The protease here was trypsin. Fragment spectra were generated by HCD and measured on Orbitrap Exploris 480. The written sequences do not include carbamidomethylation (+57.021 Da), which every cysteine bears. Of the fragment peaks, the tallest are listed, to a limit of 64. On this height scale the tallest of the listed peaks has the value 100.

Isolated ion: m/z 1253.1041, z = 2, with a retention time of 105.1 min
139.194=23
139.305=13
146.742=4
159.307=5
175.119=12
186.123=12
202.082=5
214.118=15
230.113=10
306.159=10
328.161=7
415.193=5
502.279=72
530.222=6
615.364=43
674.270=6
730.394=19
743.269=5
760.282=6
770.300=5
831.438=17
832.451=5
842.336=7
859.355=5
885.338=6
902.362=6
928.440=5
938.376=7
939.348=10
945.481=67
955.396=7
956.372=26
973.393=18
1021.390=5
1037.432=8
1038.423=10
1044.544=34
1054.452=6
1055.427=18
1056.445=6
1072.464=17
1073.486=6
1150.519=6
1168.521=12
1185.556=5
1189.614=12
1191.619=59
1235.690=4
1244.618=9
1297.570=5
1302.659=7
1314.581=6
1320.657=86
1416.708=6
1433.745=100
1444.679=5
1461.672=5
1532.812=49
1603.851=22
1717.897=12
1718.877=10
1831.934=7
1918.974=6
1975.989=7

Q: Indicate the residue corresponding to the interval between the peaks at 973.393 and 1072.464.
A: A difference of 99.071 is observed; it matches valine (V), residue mass 99.068.

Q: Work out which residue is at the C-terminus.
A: Arginine [R].

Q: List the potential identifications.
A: NVNSDGSNNAVIEFVNTDLPVMR
Posterior probability: 0.99

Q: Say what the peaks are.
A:
mz,ion
175.119,y1+
186.123,a2+
202.082,internal NS
214.118,b2+
306.159,y2+
328.161,b3+
415.193,b4+
502.279,y4+
530.222,b5+
615.364,y5+
674.270,b7+
730.394,y6+
770.300,b8-H2O+
831.438,y7+
885.338,b9-NH3+
902.362,b9+
945.481,y8+
956.372,b10-NH3+
973.393,b10+
1044.544,y9+
1054.452,b11-H2O+
1072.464,b11+
1168.521,b12-NH3+
1185.556,b12+
1191.619,y10+
1297.570,b13-NH3+
1302.659,y11-H2O+
1314.581,b13+
1320.657,y11+
1416.708,y12-NH3+
1433.745,y12+
1532.812,y13+
1603.851,y14+
1717.897,y15+
1831.934,y16+
1918.974,y17+
1975.989,y18+

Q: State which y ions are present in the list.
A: y1, y2, y4, y5, y6, y7, y8, y9, y10, y11, y12, y13, y14, y15, y16, y17 and y18.